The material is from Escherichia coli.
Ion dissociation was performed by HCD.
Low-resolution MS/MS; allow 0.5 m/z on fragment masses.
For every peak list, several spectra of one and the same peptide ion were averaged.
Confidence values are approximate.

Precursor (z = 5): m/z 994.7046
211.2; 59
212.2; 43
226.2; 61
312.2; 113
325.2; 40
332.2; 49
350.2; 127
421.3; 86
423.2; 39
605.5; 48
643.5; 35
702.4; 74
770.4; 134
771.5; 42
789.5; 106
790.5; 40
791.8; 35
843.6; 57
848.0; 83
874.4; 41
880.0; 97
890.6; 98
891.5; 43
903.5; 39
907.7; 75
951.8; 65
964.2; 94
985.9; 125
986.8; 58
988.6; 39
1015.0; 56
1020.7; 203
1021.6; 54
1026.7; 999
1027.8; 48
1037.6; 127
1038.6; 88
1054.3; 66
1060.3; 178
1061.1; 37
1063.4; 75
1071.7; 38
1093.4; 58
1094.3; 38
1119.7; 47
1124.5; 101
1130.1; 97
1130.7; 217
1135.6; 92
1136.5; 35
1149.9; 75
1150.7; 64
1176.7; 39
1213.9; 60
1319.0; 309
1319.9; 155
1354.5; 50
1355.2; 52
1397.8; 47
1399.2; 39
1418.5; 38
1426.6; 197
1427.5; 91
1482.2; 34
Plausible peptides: {"FSDVPNLTSLC(cam)YNAPLTPQGSAPLQLSQPHHTAYIIFTSGSTGRPK": "90%"}
Chemical formula: C222H342N60O68S
Explained intensity: 36%
Organism: Escherichia coli
Assigned peaks: y2-18 = 226.2, b3-18 = 332.2, b3 = 350.2, a4 = 421.3, y7 = 702.4, y8 = 789.5, y8 iso1 = 790.5, b8 = 874.4, y24^3 = 880.0, y9 = 890.6, y9 iso1 = 891.5, y18^2 = 985.9, y10 = 1037.6, y10 iso1 = 1038.6, y30^3 or b19^2 = 1060.3, y32^3 = 1130.1, y11 = 1150.7, y22^2 = 1213.9, y24^2 = 1319.0, y25^2 = 1354.5, y27^2 = 1426.6